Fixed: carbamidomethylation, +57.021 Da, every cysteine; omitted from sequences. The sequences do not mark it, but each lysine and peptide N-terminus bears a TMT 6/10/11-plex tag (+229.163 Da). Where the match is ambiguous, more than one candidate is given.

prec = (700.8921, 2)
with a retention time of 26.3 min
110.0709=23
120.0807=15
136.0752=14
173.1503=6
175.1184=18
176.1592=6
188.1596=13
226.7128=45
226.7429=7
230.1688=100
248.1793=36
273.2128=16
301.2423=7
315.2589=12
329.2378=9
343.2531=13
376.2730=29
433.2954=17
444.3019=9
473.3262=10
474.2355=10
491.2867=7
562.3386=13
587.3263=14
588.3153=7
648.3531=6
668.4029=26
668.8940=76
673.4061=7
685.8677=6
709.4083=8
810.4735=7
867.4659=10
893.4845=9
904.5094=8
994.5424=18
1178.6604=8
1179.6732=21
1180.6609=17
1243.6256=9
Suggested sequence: LTM(+15.99)TFEGK
Assignment confidence: very strong
Molecular formula: C57[13C]8H107N11[15N]2O18S | Theoretical neutral mass: 1399.7787 Da | Mass error: -6.4 ppm | Precursor neutral mass: 1399.770 Da | Order taken from the database: M3-T4
Ions assigned:
110.0709=23 (n/a)
120.0807=15 (imm F)
136.0752=14 (n/a)
173.1503=6 (n/a)
175.1184=18 (n/a)
176.1592=6 (n/a)
188.1596=13 (n/a)
226.7128=45 (n/a)
226.7429=7 (n/a)
230.1688=100 (whole tag)
248.1793=36 (n/a)
273.2128=16 (n/a)
301.2423=7 (n/a)
315.2589=12 (a1)
329.2378=9 (n/a)
343.2531=13 (b1)
376.2730=29 (y1)
433.2954=17 (y2)
444.3019=9 (b2)
473.3262=10 (n/a)
474.2355=10 (n/a)
491.2867=7 (n/a)
562.3386=13 (y3)
587.3263=14 (n/a)
588.3153=7 (n/a)
648.3531=6 (n/a)
668.4029=26 (n/a)
668.8940=76 (prec-CH4SO^2)
673.4061=7 (n/a)
685.8677=6 (n/a)
709.4083=8 (y4)
810.4735=7 (n/a)
867.4659=10 (n/a)
893.4845=9 (y6-CH4SO)
904.5094=8 (n/a)
994.5424=18 (y7-CH4SO)
1178.6604=8 (n/a)
1179.6732=21 (n/a)
1180.6609=17 (n/a)
1243.6256=9 (n/a)

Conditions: Taxon: Arabidopsis thaliana. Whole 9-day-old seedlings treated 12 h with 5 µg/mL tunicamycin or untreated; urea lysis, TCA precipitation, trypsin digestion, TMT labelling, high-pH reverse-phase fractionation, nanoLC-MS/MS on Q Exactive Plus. Sample details: material: whole seedlings. The digestion used trypsin. Fragmentation was done with HCD.